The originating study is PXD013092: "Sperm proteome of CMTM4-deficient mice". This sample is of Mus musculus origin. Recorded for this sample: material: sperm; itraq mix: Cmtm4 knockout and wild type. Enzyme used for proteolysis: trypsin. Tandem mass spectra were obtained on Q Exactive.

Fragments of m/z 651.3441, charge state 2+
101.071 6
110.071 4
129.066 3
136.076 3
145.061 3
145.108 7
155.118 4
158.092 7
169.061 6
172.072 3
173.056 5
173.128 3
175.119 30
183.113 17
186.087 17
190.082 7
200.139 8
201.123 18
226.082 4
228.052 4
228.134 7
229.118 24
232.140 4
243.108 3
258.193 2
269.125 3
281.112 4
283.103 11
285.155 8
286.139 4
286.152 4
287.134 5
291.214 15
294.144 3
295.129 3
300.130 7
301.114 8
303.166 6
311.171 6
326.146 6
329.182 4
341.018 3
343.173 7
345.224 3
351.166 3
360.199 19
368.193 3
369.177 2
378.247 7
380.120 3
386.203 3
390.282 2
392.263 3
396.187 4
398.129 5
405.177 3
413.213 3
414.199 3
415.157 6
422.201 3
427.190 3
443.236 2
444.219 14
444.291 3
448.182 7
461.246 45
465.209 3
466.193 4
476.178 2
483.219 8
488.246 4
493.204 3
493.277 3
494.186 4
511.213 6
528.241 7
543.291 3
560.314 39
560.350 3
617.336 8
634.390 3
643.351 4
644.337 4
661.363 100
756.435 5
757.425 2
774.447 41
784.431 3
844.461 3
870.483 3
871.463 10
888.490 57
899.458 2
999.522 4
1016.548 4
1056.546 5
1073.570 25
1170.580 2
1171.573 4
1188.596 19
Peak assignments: 175.12 -> y1+ | 360.20 -> y3+ | 461.25 -> y4+ | 560.31 -> y5+ | 661.36 -> y6+ | 774.45 -> y7+ | 888.49 -> y8+ | 1016.55 -> y9+ | 1073.57 -> y10+ | 1188.60 -> y11+ | 229.12 -> b2+ | 286.14 -> b3+ | 414.20 -> b4+ | 528.24 -> b5+ | 158.09 -> y1-NH3+ | 286.15 -> y2-NH3+ | 343.17 -> y3-NH3+ | 443.24 -> y4-H2O+ | 444.22 -> y4-NH3+ | 543.29 -> y5-NH3+ | 643.35 -> y6-H2O+ | 644.34 -> y6-NH3+ | 756.44 -> y7-H2O+ | 757.43 -> y7-NH3+ | 870.48 -> y8-H2O+ | 871.46 -> y8-NH3+ | 1056.55 -> y10-NH3+ | 1170.58 -> y11-H2O+ | 1171.57 -> y11-NH3+ | 396.19 -> b4-H2O+ | 511.21 -> b5-NH3+ | 201.12 -> a2+ | 386.20 -> a4+ | 145.06 -> int. DG-CO | 173.06 -> int. DG | 186.09 -> int. GQ | 200.14 -> int. NL-CO | 228.13 -> int. NL | 243.11 -> int. QN | 269.13 -> int. TGQ-H2O | 287.13 -> int. TGQ | 300.13 -> int. GQN | 301.11 -> int. DGQ | 311.17 -> int. NLT-H2O | 329.18 -> int. NLT | 413.21 -> int. GQNL | 415.16 -> int. DGQN | 101.07 -> imm. Q
Candidate: IDGQNLTVTGQR - 99%
Mods: none; Explained intensity: 72%; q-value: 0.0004; Protein match: Heat shock protein beta-9 (Hspb9, Q9DAM3); Location: 75-86; Precursor neutral mass: 1300.674 Da; Order taken from the database: G10-Q11